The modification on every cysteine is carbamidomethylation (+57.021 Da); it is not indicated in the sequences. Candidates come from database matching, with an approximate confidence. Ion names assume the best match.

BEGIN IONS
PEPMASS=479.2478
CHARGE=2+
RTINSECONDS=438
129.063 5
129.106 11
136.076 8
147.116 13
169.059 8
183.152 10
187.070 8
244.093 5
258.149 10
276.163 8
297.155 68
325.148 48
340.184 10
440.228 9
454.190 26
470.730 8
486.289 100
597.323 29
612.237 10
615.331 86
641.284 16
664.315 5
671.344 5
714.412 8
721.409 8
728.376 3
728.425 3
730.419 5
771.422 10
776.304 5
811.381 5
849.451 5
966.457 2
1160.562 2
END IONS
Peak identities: 147.116 is y1 +K | 486.289 is y4 +PIE | 615.331 is y5 +E | 714.412 is y6 +V | 771.422 is y7 +G | 187.070 is b2 +EG | 244.093 is b3 +G | 811.381 is b8 | 258.149 is y2-H2O | 597.323 is y5-H2O | 169.059 is b2-H2O | 325.148 is b4-H2O | 454.190 is b5-H2O | 470.730 is prec-NH3++ | 340.184 is int(EPI)
Suggested sequence: EGGVEPIEK
Estimated confidence: 99%
Elemental formula: C41H68N10O16
Calculated monoisotopic mass: 956.4815 Da
Precursor mass error: -0.4 ppm
Matched intensity: 67%
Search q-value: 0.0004

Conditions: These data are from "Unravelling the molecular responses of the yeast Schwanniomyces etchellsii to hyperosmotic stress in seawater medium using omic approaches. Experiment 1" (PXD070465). Recorded for this sample: organism: Schwanniomyces etchellsii; strain: CECT 11406; material: yeast cells. enzyme=trypsin. Measurements were performed with TripleTOF 6600+ as the instrument.